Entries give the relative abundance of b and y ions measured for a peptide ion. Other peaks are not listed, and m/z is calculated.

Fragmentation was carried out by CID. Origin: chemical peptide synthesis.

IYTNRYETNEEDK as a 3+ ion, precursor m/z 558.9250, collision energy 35
(260.616 0.1) y4^2 / (262.140 2.5) y2 / (277.155 8.1) b2 / (317.638 0.1) y5^2 / (324.677 0.2) b5^2
(368.161 0.6) y6^2 / (378.202 0.8) b3 / (391.182 0.8) y3 / (406.208 0.7) b6^2 / (432.683 0.3) y7^2
(470.730 1.7) b7^2 / (492.245 0.2) b4 / (514.214 0.6) y8^2 / (520.225 1.2) y4 / (521.254 1.5) b8^2
(578.275 0.1) b9^2 / (592.265 1.3) y9^2 / (634.268 2.4) y5 / (642.796 0.5) b10^2 / (648.346 0.5) b5
(649.286 4.8) y10^2 / (699.810 100.0) y11^2 / (707.318 1.6) b11^2 / (735.316 3.7) y6 / (764.831 1.4) b12^2
(781.342 21.8) y12^2 / (811.410 0.2) b6 / (864.358 0.7) y7 / (940.452 0.4) b7 / (1027.422 0.3) y8
(1041.500 0.1) b8 / (1284.585 0.1) b10 / (1398.613 0.1) y11

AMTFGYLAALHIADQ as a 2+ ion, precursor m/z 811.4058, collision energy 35
(262.103 17.2) y2 / (304.133 4.6) b3 / (333.140 13.2) y3 / (384.206 2.1) y7^2 / (446.225 12.9) y4
(451.201 4.6) b4 / (476.267 2.3) y9^2 / (508.222 3.0) b5 / (557.798 5.4) y10^2 / (583.283 55.2) y5
(586.309 3.1) y11^2 / (645.339 100.0) b12^2 / (659.843 7.4) y12^2 / (671.286 15.2) b6 / (696.367 45.6) y6
(710.367 40.0) y13^2 / (738.371 93.0) b14^2 / (767.405 99.0) y7 / (784.370 67.2) b7 / (838.442 64.2) y8
(855.407 25.2) b8 / (926.444 23.9) b9 / (951.526 42.0) y9 / (1039.528 25.5) b10 / (1114.589 17.2) y10
(1171.611 26.3) y11 / (1176.587 30.4) b11 / (1289.671 22.1) b12 / (1318.679 8.7) y12 / (1360.708 76.6) b13
(1419.727 7.9) y13 / (1475.735 53.7) b14

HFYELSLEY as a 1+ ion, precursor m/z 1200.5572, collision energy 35
(424.208 0.2) y3 / (448.198 2.8) b3 / (511.240 0.4) y4 / (577.241 9.3) b4 / (624.324 0.8) y5
(690.325 22.4) b5 / (753.367 1.7) y6 / (777.357 17.4) b6 / (890.441 34.5) b7 / (916.430 3.2) y7
(1019.483 100.0) b8 / (1063.498 0.7) y8

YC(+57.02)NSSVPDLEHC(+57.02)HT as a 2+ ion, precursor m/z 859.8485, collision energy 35
(257.124 0.3) y2 / (324.101 3.7) b2 / (417.155 1.9) y3 / (438.144 1.4) b3 / (456.187 0.4) y7^2
(525.176 3.2) b4 / (554.214 5.1) y4 / (554.248 5.1) y9^2 / (612.208 1.6) b5 / (641.280 0.7) y11^2
(651.775 0.3) b11^2 / (683.257 7.2) y5 / (698.302 4.5) y12^2 / (711.277 7.2) b6 / (731.790 0.6) b12^2
(778.317 2.6) y13^2 / (796.341 11.3) y6 / (911.368 1.8) y7 / (923.356 2.2) b8 / (1008.420 100.0) y8
(1036.440 0.8) b9 / (1107.489 9.2) y9 / (1165.483 2.7) b10 / (1194.521 6.6) y10 / (1281.553 3.1) y11
(1302.542 2.0) b11 / (1395.596 4.1) y12 / (1462.573 0.8) b12

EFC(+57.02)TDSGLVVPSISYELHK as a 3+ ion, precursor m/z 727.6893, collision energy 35
(277.118 3.0) b2 / (284.172 0.9) y2 / (345.184 0.4) y5^2 / (397.256 0.5) y3 / (437.149 4.3) b3
(445.243 0.4) y7^2 / (488.759 1.0) y8^2 / (526.298 5.8) y4 / (537.285 51.7) y9^2 / (538.197 8.5) b4
(586.819 41.1) y10^2 / (636.353 47.8) y11^2 / (653.224 3.8) b5 / (689.362 19.1) y5 / (692.895 20.4) y12^2
(721.406 8.6) y13^2 / (740.256 0.3) b6 / (764.922 80.0) y14^2 / (776.394 3.7) y6 / (797.277 0.9) b7
(822.436 79.1) y15^2 / (872.959 100.0) y16^2 / (889.478 1.7) y7 / (910.361 3.9) b8 / (952.975 44.5) y17^2
(976.510 5.2) y8 / (1009.430 3.4) b9 / (1017.977 0.8) b18^2 / (1026.509 1.3) y18^2 / (1073.563 29.1) y9
(1108.498 3.3) b10 / (1172.631 2.9) y10 / (1205.551 0.1) b11 / (1271.699 0.6) y11 / (1292.583 0.4) b12
(1384.783 0.1) y12 / (1405.667 0.3) b13

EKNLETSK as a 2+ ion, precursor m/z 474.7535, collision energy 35
(147.113 3.6) y1 / (232.621 1.3) y4^2 / (234.145 0.7) y2 / (243.140 0.7) b4^2 / (258.145 8.7) b2
(289.163 1.8) y5^2 / (307.661 1.7) b5^2 / (335.193 16.2) y3 / (346.185 2.8) y6^2 / (358.185 1.6) b6^2
(372.188 7.3) b3 / (401.701 5.0) b7^2 / (410.232 20.5) y7^2 / (485.272 2.1) b4 / (577.319 100.0) y5
(614.314 0.9) b5 / (691.362 26.0) y6 / (715.362 0.5) b6 / (802.394 4.5) b7 / (819.457 3.1) y7

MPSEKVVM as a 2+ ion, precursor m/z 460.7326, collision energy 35
(150.058 10.1) y1 / (229.101 9.1) b2 / (249.127 6.1) y2 / (287.139 0.2) b5^2 / (316.133 1.9) b3
(336.673 1.0) b6^2 / (346.686 2.6) y6^2 / (348.195 2.0) y3 / (386.207 21.6) b7^2 / (395.212 100.0) y7^2
(445.175 2.0) b4 / (476.290 2.7) y4 / (573.270 3.1) b5 / (605.333 3.6) y5 / (672.339 10.1) b6
(692.365 27.7) y6 / (771.407 31.8) b7 / (789.417 50.2) y7

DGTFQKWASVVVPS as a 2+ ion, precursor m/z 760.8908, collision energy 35
(274.103 0.3) b3 / (302.171 8.6) y3 / (401.239 2.5) y4 / (421.172 0.4) b4 / (432.206 0.3) b7^2
(467.725 0.5) b8^2 / (500.308 1.4) y5 / (511.241 1.2) b9^2 / (549.230 2.4) b5 / (550.809 0.6) y10^2
(560.775 15.5) b10^2 / (587.340 4.2) y6 / (610.309 99.8) b11^2 / (624.343 2.2) y11^2 / (658.377 2.1) y7
(659.843 100.0) b12^2 / (677.325 4.0) b6 / (703.377 1.0) y13^2 / (708.370 9.8) b13^2 / (844.456 0.5) y8
(863.405 1.9) b7 / (934.442 6.7) b8 / (972.551 0.9) y9 / (1021.474 2.9) b9 / (1100.610 0.6) y10
(1120.542 16.2) b10 / (1219.611 24.1) b11 / (1247.678 0.2) y11 / (1318.679 95.0) b12

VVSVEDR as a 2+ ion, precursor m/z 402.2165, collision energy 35
(175.119 0.4) y1 / (199.144 29.0) b2 / (259.632 0.1) y4^2 / (286.176 2.8) b3 / (290.146 1.1) y2
(303.148 1.4) y5^2 / (352.682 1.0) y6^2 / (385.245 2.1) b4 / (419.188 5.7) y3 / (514.287 0.5) b5
(518.257 4.3) y4 / (605.289 100.0) y5 / (629.314 0.3) b6 / (704.357 1.6) y6

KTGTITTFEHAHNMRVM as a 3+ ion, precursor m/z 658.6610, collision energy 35
(203.118 0.2) y3^2 / (230.150 1.1) b2 / (249.127 1.0) y2 / (251.155 0.4) b5^2 / (287.171 0.4) b3
(352.203 0.8) b7^2 / (388.219 0.8) b4 / (394.189 3.6) y6^2 / (405.228 2.2) y3 / (429.707 2.9) y7^2
(490.258 1.3) b9^2 / (498.237 9.7) y8^2 / (501.303 1.1) b5 / (536.268 6.9) y4 / (558.788 8.4) b10^2
(562.758 3.7) y9^2 / (594.306 13.9) b11^2 / (602.351 4.2) b6 / (636.292 8.7) y10^2 / (650.311 20.2) y5
(686.816 3.6) y11^2 / (703.398 1.8) b7 / (719.857 3.5) b13^2 / (737.340 18.4) y12^2 / (785.378 3.2) b14^2
(787.370 18.5) y6 / (793.882 14.1) y13^2 / (844.406 7.1) y14^2 / (850.467 3.1) b8 / (858.407 9.7) y7
(872.917 47.0) y15^2 / (912.962 2.1) b16^2 / (923.440 100.0) y16^2 / (979.509 3.6) b9 / (995.466 4.7) y8
(1116.568 1.6) b10 / (1124.509 1.4) y9 / (1187.605 2.3) b11 / (1271.577 0.9) y10 / (1372.625 0.8) y11
(1473.673 0.5) y12

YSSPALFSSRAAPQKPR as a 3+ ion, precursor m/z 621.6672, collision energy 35
(175.119 0.3) y1 / (251.103 6.9) b2 / (272.172 2.2) y2 / (313.193 4.4) y5^2 / (338.135 3.1) b3
(348.711 1.1) y6^2 / (384.230 2.3) y7^2 / (400.267 1.6) y3 / (435.187 1.6) b4 / (462.280 1.3) y8^2
(505.796 3.4) y9^2 / (506.225 4.6) b5 / (528.325 2.7) y4 / (549.312 14.1) y10^2 / (584.293 5.4) b11^2
(619.812 0.1) b12^2 / (625.378 3.3) y5 / (668.338 2.4) b13^2 / (679.389 41.0) y12^2 / (696.415 2.3) y6
(714.907 13.2) y13^2 / (732.367 3.1) b14^2 / (763.434 62.0) y14^2 / (766.377 1.8) b7 / (767.452 4.2) y7
(796.415 2.3) b15^2 / (806.950 100.0) y15^2 / (850.466 35.0) y16^2 / (853.409 2.0) b8 / (923.553 0.4) y8
(940.441 0.4) b9 / (1010.585 0.4) y9 / (1096.542 1.2) b10 / (1097.617 0.4) y10 / (1167.579 0.3) b11
(1238.616 1.2) b12

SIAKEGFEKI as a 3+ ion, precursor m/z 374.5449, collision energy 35
(132.102 0.5) y1 / (195.123 0.1) y3^2 / (200.631 0.6) b4^2 / (201.123 7.3) b2 / (260.197 0.2) y2
(265.153 0.1) b5^2 / (268.658 0.1) y4^2 / (272.160 0.2) b3 / (293.663 0.1) b6^2 / (297.168 0.2) y5^2
(367.198 0.1) b7^2 / (389.239 0.3) y3 / (400.255 0.1) b4 / (425.737 1.1) y7^2 / (461.256 100.0) y8^2
(495.766 0.1) b9^2 / (517.798 1.6) y9^2 / (529.298 0.1) b5 / (536.308 0.1) y4 / (586.320 0.1) b6
(593.329 0.2) y5 / (722.372 0.6) y6 / (733.388 0.1) b7 / (862.430 0.1) b8